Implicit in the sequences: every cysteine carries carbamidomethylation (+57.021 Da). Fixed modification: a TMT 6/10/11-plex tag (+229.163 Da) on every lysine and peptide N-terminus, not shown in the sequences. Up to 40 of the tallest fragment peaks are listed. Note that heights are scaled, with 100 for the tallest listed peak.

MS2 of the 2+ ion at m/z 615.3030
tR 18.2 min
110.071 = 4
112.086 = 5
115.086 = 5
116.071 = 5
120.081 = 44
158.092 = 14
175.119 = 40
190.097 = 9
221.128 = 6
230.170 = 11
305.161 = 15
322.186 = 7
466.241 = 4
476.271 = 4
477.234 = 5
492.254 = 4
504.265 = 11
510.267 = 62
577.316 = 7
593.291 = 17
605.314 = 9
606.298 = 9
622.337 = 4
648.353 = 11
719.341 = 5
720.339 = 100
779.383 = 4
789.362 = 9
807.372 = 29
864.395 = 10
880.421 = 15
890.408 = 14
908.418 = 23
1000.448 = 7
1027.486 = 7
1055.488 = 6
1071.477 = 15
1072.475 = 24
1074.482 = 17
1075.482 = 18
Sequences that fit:
1) Q(-nh3)YTDSTFR | favoured, 70%
Precursor neutral mass: 1228.591 Da
Peak identities:
720.339	b4
510.267	y4
120.081	immonium F
175.119	y1
807.372	b5
908.418	b6
305.161	y2-NH3
880.421	a6
890.408	b6-H2O
158.092	y1-NH3
504.265	b2
230.170	cleaved tag
789.362	b5-H2O
605.314	b3
606.298	precursor-H2O^2+
1027.486	a7
577.316	a3
322.186	y2
1055.488	b7
112.086	immonium R-NH3
476.271	a2
492.254	y4-H2O

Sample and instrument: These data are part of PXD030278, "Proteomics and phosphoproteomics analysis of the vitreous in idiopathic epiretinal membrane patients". The sample was taken from Homo sapiens. Experimental condition: material: vitreous humor. Proteolysis: trypsin. Spectra from Orbitrap Exploris 480, fragmentation method HCD.